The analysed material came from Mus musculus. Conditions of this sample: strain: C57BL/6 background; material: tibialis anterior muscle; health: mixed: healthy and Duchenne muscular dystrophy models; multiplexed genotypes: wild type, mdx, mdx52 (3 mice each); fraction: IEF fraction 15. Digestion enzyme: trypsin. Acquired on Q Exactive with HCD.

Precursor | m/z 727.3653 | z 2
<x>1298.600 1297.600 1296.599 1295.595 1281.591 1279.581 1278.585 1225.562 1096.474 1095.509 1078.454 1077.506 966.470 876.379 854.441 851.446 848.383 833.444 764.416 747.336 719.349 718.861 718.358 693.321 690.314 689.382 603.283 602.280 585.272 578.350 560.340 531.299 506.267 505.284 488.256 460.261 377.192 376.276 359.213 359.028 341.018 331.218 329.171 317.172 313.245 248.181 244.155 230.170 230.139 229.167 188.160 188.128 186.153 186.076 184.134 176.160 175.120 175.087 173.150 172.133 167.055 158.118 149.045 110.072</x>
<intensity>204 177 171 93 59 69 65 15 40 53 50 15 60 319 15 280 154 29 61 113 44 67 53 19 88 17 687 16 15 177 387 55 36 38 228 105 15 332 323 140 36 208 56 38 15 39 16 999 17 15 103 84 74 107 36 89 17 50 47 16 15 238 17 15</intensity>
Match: (tmt)-EEDSGEW(ox)K(tmt)
Match confidence: 90%
Formula: C57[13C]8H98N12[15N]2O23 | Theoretical neutral mass: 1452.7138 Da | Precursor mass error: +1.5 ppm | Intensity explained: 67% | Bonds covered: 7 of 7 | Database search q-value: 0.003 | Organism: Mus musculus | Observed mass: 1452.716 Da
Peak labels: tag ion (230.170), a1 (331.218), b1 (359.213), y1 (376.276), a2 (460.261), b2 (488.256), y2-H2O (560.340), y2 (578.350), b3-H2O (585.272), b3 (603.283), y3-H2O (689.382), b4 (690.314), precursor-H2O^2 (718.358), precursor-H2O^2 13C (718.861), b5 (747.336), y4 (764.416), y5-H2O (833.444), a6 (848.383), y5 (851.446), b6 (876.379), y6 (966.470), y7-H2O (1077.506), b7 (1078.454), y7 (1095.509)